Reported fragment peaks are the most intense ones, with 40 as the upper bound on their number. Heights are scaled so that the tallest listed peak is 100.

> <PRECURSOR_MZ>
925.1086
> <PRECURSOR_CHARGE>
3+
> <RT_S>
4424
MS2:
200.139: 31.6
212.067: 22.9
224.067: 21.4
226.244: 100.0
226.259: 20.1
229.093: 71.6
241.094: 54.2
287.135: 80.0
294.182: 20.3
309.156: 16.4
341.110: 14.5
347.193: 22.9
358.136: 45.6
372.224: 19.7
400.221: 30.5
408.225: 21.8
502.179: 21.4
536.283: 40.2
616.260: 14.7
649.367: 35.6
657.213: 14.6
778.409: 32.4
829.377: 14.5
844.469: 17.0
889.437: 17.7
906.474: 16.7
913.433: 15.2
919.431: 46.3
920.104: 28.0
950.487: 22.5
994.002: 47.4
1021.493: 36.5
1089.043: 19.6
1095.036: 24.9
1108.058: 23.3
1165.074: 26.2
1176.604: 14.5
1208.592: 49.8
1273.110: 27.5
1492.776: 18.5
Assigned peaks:
m/z 347.193: y3 +AEK
m/z 1492.776: y14
m/z 950.487: y18²⁺
m/z 994.002: y19²⁺ +S
m/z 1108.058: y21²⁺ +DI
m/z 1165.074: y22²⁺ +N
m/z 1208.592: y23²⁺ +S
m/z 1273.110: y24²⁺ +E
m/z 229.093: b2 +NN
m/z 358.136: b3 +E
m/z 212.067: b2-NH3
m/z 341.110: b3-NH3
m/z 657.213: b6-NH3
m/z 919.431: prec-NH3³⁺
Sequence: NNESNDISGNHVGININSM[Oxidation]TSLVAEK (90%)
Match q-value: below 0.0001; Precursor neutral mass: 2772.304 Da; Stretches of unproven order: D6-I7, G9-V12, G13-V23, A24-K26

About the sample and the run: This one is from Arabidopsis thaliana. Recorded for this sample: strain: Col-0; genotype: wild type; material: shoot; treatment: abscisic acid (ABA); dose: 50 µM; time: 90 min; extract: phosphopeptide enrichment (HAMMOC). The sample was digested using trypsin. Acquired on Q Exactive with HCD.